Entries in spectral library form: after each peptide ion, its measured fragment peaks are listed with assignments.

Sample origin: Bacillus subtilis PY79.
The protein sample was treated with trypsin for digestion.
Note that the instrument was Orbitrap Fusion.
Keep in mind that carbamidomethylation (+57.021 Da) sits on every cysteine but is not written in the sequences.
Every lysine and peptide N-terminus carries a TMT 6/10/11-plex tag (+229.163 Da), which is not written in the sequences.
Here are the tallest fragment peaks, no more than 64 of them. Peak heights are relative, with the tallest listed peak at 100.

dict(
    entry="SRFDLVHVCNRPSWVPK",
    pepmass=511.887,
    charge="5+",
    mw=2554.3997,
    msms=[
    (110.071,22.35,"Imm-H"),
    (120.081,3.49,"Imm-F"),
    (150.112,1.96),
    (159.092,20.13,"Imm-W"),
    (230.171,25.78,"whole tag"),
    (248.181,25.37),
    (259.265,58.20),
    (344.214,5.00),
    (351.312,2.65),
    (376.277,43.31,"y1"),
    (386.262,2.07),
    (457.299,3.09),
    (473.330,85.74,"y2"),
    (610.352,2.79),
    (613.324,2.45),
    (627.376,2.14),
    (628.365,6.29),
    (629.400,2.58),
    (638.384,2.23),
    (663.415,4.20),
    (718.376,5.72,"b4-NH3"),
    (735.402,58.25,"b4"),
    (746.483,3.19),
    (766.480,2.40),
    (773.355,10.25),
    (801.351,2.90),
    (831.460,4.34,"b5-NH3"),
    (848.486,23.07,"b5"),
    (859.568,5.38),
    (872.423,13.61),
    (900.440,1.96),
    (916.592,7.10),
    (919.561,20.17,"a6"),
    (930.531,4.35,"b6-NH3"),
    (947.555,40.36,"b6"),
    (973.613,21.91),
    (1009.483,7.73),
    (1016.654,19.04),
    (1056.619,19.46,"a7"),
    (1084.615,31.96,"b7"),
    (1173.672,10.92),
    (1183.684,6.22,"b8"),
    (1191.681,30.71),
    (1214.610,2.50),
    (1221.635,3.95),
    (1372.743,8.65,"y9"),
    (1457.760,4.02,"b10"),
    (1469.773,4.77),
    (1471.804,6.34,"y10"),
    (1571.836,2.22),
    (1596.833,16.60,"b11-NH3"),
    (1612.853,2.29),
    (1613.859,12.06,"b11"),
    (1752.941,5.89),
    (1767.933,2.46),
    (1769.947,47.19,"a13"),
    (1779.916,23.43),
    (1797.915,7.26),
    (1797.946,23.35,"b13"),
    (1926.026,9.54),
    (1938.011,17.72),
    (1956.032,100.00,"a14"),
    (1984.028,7.28,"b14"),
    (2055.099,2.81)
]
)
Match confidence: 0.99

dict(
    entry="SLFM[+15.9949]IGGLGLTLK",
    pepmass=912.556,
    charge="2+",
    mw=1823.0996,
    msms=[
    (108.890,2.47),
    (124.499,2.66),
    (125.392,2.76),
    (165.498,3.73),
    (171.640,3.34),
    (178.237,13.77),
    (181.017,3.51),
    (188.859,3.77),
    (220.185,3.63),
    (230.171,17.13,"whole tag"),
    (248.181,57.96),
    (259.265,100.00),
    (284.392,4.29),
    (317.203,17.20,"b1"),
    (362.571,4.93),
    (376.278,9.36,"y1"),
    (402.294,10.22,"a2"),
    (410.860,4.88),
    (430.288,17.68,"b2"),
    (489.363,10.88,"y2"),
    (549.365,9.74,"a3"),
    (577.358,14.73,"b3"),
    (660.394,12.51,"b4-CH4SO"),
    (728.740,6.40),
    (736.096,6.09),
    (760.517,7.31,"y5"),
    (773.477,9.03,"b5-CH4SO"),
    (785.488,6.79),
    (880.562,35.57,"p-CH4SO 2+"),
    (887.514,9.59),
    (987.642,10.42,"y8"),
    (1298.550,9.93)
]
)
Match confidence: 0.99

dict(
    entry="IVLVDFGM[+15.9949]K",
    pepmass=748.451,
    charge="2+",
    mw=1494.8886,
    msms=[
    (110.072,5.39),
    (120.081,7.05,"Imm-F"),
    (136.076,4.34),
    (159.092,3.69),
    (159.133,1.26),
    (175.119,1.55),
    (176.160,4.85),
    (178.233,8.42),
    (183.150,1.78),
    (188.160,3.75),
    (197.129,1.34),
    (213.088,1.87),
    (230.171,48.71,"whole tag"),
    (248.182,20.10),
    (259.273,100.00),
    (273.214,2.60),
    (301.245,3.63),
    (315.261,12.30,"a1"),
    (317.202,1.25),
    (331.255,1.37),
    (342.272,1.36),
    (343.256,19.09,"b1"),
    (359.207,1.17),
    (376.278,16.46,"y1"),
    (376.303,1.33),
    (386.262,2.84),
    (414.330,2.75,"a2"),
    (415.718,1.30),
    (442.325,13.60,"b2"),
    (459.316,4.63,"y2-CH4SO"),
    (473.334,1.34),
    (477.326,1.71),
    (513.338,2.00),
    (516.338,5.81,"y3-CH4SO"),
    (527.413,2.11,"a3"),
    (555.411,10.86,"b3"),
    (590.413,1.43),
    (602.376,1.85),
    (626.485,1.46,"a4"),
    (654.480,5.57,"b4"),
    (663.407,12.68,"y4-CH4SO"),
    (680.946,1.70),
    (716.450,1.48),
    (716.959,27.17),
    (727.413,1.96,"y4"),
    (739.397,5.57),
    (741.448,2.33),
    (769.508,10.14,"b5"),
    (778.436,7.87,"y5-CH4SO"),
    (810.435,6.81),
    (877.506,5.42,"y6-CH4SO"),
    (889.583,2.36),
    (915.149,1.49),
    (973.598,1.62,"b7"),
    (991.592,6.45),
    (1024.460,1.48),
    (1056.563,1.67),
    (1089.651,2.32,"y8-CH4SO"),
    (1090.664,8.37),
    (1118.657,2.51),
    (1203.756,1.82),
    (1274.784,21.42),
    (1321.031,1.97),
    (1339.783,2.56)
]
)
Match confidence: 0.99

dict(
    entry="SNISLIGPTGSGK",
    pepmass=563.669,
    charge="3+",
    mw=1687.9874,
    msms=[
    (155.082,5.26,"int GP"),
    (171.113,4.96,"int IG"),
    (176.160,3.43),
    (199.108,3.49,"int PT"),
    (230.171,26.32,"whole tag"),
    (238.119,3.86,"int GPT-H2O"),
    (248.182,13.67),
    (256.130,3.89,"int GPT"),
    (259.268,100.00),
    (343.255,2.96),
    (376.277,16.21,"y1"),
    (431.247,14.89,"b2"),
    (433.299,39.26,"y2"),
    (465.314,6.48),
    (473.330,3.89),
    (504.336,27.73),
    (516.336,10.44,"a3"),
    (520.331,19.47,"y3"),
    (535.854,9.71),
    (544.331,18.62,"b3"),
    (559.342,6.07,"y4-H2O"),
    (577.353,44.53,"y4"),
    (587.371,3.41),
    (601.357,7.25),
    (603.366,4.53,"a4"),
    (613.353,41.50,"b4-H2O"),
    (617.347,3.49),
    (617.421,14.25),
    (631.364,65.67,"b4"),
    (660.390,14.39,"y5-H2O"),
    (674.419,4.90),
    (678.401,29.91,"y5"),
    (688.386,10.11),
    (698.442,3.01),
    (716.453,17.26,"a5"),
    (721.956,6.92),
    (726.437,19.29,"b5-H2O"),
    (730.505,9.18),
    (730.961,3.12),
    (744.448,67.68,"b5"),
    (757.444,5.66,"y6-H2O"),
    (759.479,70.41),
    (765.998,7.96),
    (775.454,28.00,"y6"),
    (814.465,8.78,"y7-H2O"),
    (829.541,3.75,"a6"),
    (830.569,8.03),
    (832.475,22.86,"y7"),
    (857.532,22.19,"b6"),
    (914.555,18.54,"b7"),
    (929.638,4.86),
    (930.636,15.82),
    (957.615,37.74),
    (1043.707,10.27),
    (1071.702,41.14),
    (1184.787,8.69),
    (1235.673,4.22),
    (1284.770,3.44),
    (1371.862,4.26),
    (1373.839,7.84),
    (1375.822,4.50),
    (1529.984,21.66),
    (1531.964,47.71),
    (1688.107,31.45)
]
)
Match confidence: 0.99

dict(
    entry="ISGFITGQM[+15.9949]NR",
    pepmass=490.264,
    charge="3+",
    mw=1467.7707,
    msms=[
    (110.072,17.81),
    (120.081,11.52,"Imm-F"),
    (136.076,4.42),
    (175.120,7.99,"y1"),
    (176.160,4.47),
    (179.119,4.92),
    (188.160,3.03),
    (205.134,2.28),
    (230.171,35.69,"whole tag"),
    (231.150,2.04),
    (235.671,3.11),
    (247.198,13.33),
    (248.182,20.80),
    (259.269,100.00),
    (273.214,4.15),
    (289.163,2.69,"y2"),
    (299.229,2.35),
    (309.197,2.29),
    (315.261,6.62,"a1"),
    (316.203,2.06),
    (343.256,12.85,"b1"),
    (344.743,2.07),
    (372.200,2.89,"y3-CH4SO"),
    (376.277,19.64),
    (377.207,5.81),
    (377.240,3.45),
    (394.250,2.65),
    (430.288,6.12,"b2"),
    (433.299,2.12),
    (436.199,2.90,"y3"),
    (471.315,12.81),
    (473.294,5.29),
    (473.328,2.27),
    (487.310,29.26,"b3"),
    (500.260,4.08,"y4-CH4SO"),
    (557.281,18.67,"y5-CH4SO"),
    (561.394,3.16),
    (564.257,2.27,"y4"),
    (593.353,2.48),
    (603.405,4.02),
    (606.384,37.96,"a4"),
    (608.375,9.69),
    (621.279,9.22,"y5"),
    (634.378,43.14,"b4"),
    (658.329,25.75,"y6-CH4SO"),
    (677.392,2.97),
    (694.401,4.74),
    (719.468,5.18,"a5"),
    (722.327,9.93,"y6"),
    (747.464,5.46,"b5"),
    (750.473,4.05),
    (767.468,3.56),
    (804.482,2.57),
    (821.506,25.61),
    (825.538,4.48),
    (853.532,4.26),
    (1105.527,3.16),
    (1122.551,3.52),
    (1124.726,3.59),
    (1130.716,3.74),
    (1152.663,3.94),
    (1154.660,3.09),
    (1235.638,4.86),
    (1310.790,11.61)
]
)
Match confidence: 0.99

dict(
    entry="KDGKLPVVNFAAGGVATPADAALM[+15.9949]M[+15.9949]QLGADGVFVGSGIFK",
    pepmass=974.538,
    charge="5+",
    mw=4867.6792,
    msms=[
    (120.081,13.33,"Imm-F"),
    (176.160,4.23),
    (178.231,36.21),
    (202.176,5.26),
    (230.171,28.71,"whole tag"),
    (248.182,69.34),
    (259.268,100.00),
    (264.177,9.05),
    (284.125,14.90,"int PAD"),
    (301.208,6.54),
    (355.161,6.59,"int PADA"),
    (376.277,31.13,"y1"),
    (414.293,5.68),
    (423.139,3.75,"int M[+15.9949]M[+15.9949]Q"),
    (426.200,4.65,"int PADAA"),
    (523.346,41.65,"y2"),
    (547.358,5.90),
    (562.363,6.29),
    (586.717,4.82),
    (587.430,5.98,"b1"),
    (615.413,6.11,"b5 2+"),
    (636.432,5.86,"y3"),
    (637.734,3.76),
    (648.394,6.32),
    (648.908,3.90),
    (662.412,4.68,"b13 3+"),
    (693.453,16.91,"y4"),
    (699.482,3.85),
    (702.458,66.36,"b2"),
    (722.429,3.84),
    (724.465,8.83),
    (738.122,5.04,"b16 3+"),
    (738.794,4.55),
    (762.486,4.73),
    (780.485,12.66,"y5"),
    (837.507,46.07,"y6"),
    (860.507,3.96),
    (879.574,4.56),
    (901.511,4.03),
    (929.085,6.57,"b11 2+"),
    (936.573,10.13,"y7"),
    (964.607,3.99,"b12 2+"),
    (966.065,3.85),
    (986.538,4.43),
    (1057.161,7.46),
    (1071.161,4.02,"b15 2+"),
    (1083.647,18.15,"y8"),
    (1107.667,3.86),
    (1239.734,5.43,"y10"),
    (1425.939,14.06,"b7"),
    (1482.818,4.51,"y13"),
    (1525.012,16.93,"b8"),
    (1639.055,56.69,"b9"),
    (1718.328,4.10),
    (1786.128,48.32,"b10"),
    (1857.162,91.60,"b11"),
    (1899.379,4.30),
    (1928.207,52.34,"b12"),
    (1947.140,40.14),
    (1984.209,21.62),
    (2041.240,66.65),
    (2140.312,32.23),
    (2211.336,18.68),
    (2313.394,20.12,"b17")
]
)
Match confidence: 0.90